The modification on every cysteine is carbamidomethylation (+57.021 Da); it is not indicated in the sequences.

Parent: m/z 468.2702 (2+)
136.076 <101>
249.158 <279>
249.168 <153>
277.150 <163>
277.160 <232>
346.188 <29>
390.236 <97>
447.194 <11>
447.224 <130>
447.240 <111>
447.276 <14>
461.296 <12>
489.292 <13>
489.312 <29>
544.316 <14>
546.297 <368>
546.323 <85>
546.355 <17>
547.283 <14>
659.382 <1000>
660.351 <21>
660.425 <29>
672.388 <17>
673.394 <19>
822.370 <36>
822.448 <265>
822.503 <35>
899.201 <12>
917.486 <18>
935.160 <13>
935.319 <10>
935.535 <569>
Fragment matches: 346.188 = y3 +NGR, 447.224 = y4 +T, 546.297 = y5 +V, 659.382 = y6 +L, 822.448 = y7 +Y, 277.150 = b2 +IY, 390.236 = b3 +L, 489.312 = b4 +V, 249.158 = a2, 136.076 = imm Y
Call: IYLVTNGR, confident, 99%
Formula: C42H70N12O12 | Theoretical neutral mass: 934.5236 Da | Precursor mass error: +2.4 ppm | Intensity explained: 63% | Observed mass: 934.526 Da | Stretches of unproven order: N6-R8

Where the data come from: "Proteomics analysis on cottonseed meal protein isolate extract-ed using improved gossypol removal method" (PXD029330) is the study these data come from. The sample was taken from Gossypium hirsutum. Sample details: material: cottonseed meal protein isolate; treatment: gossypol removal (phosphoric acid in ethanol). Protease used: trypsin. MS used: TripleTOF 6600.